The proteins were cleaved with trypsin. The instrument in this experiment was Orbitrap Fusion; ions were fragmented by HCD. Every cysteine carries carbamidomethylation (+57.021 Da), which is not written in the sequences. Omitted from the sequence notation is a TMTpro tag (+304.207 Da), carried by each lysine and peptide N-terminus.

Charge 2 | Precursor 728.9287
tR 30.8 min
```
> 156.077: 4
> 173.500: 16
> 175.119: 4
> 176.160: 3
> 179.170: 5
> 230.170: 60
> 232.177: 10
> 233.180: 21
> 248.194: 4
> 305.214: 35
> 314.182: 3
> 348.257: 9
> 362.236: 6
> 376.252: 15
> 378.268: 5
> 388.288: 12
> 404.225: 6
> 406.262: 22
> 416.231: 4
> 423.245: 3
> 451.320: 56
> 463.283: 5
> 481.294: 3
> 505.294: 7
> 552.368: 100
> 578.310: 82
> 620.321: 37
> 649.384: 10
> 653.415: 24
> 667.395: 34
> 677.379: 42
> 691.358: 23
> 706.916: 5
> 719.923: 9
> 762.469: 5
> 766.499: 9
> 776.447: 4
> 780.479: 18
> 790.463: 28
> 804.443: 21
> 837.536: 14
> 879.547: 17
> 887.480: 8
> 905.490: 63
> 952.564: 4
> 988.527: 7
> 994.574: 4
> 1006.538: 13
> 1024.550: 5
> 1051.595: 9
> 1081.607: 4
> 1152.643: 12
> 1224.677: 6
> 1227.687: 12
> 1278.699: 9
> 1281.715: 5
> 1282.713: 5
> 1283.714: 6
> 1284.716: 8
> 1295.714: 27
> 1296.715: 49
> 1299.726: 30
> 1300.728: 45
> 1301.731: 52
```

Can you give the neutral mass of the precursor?
A neutral mass of 1455.843 Da follows from (m/z − 1.00728) × 2.

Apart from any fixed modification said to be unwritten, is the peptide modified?
Nope.

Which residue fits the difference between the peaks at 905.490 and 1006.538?
The residue mass of threonine (T) is 101.048, which matches the gap of 101.048.

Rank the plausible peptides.
TGDVIDTK
Posterior probability: 99%

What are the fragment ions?
tag ion at 305.214, a_1+ at 378.268, b_1+ at 406.262, y_1+ at 451.320, b_2+ at 463.283, y_2+ at 552.368, b_3+ at 578.310, y_3-H2O+ at 649.384, y_3+ at 667.395, b_4+ at 677.379, p-H2O++ at 719.923, y_4-H2O+ at 762.469, y_4+ at 780.479, b_5+ at 790.463, y_5+ at 879.547, b_6-H2O+ at 887.480, b_6+ at 905.490, b_7-H2O+ at 988.527, y_6+ at 994.574, b_7+ at 1006.538, y_7+ at 1051.595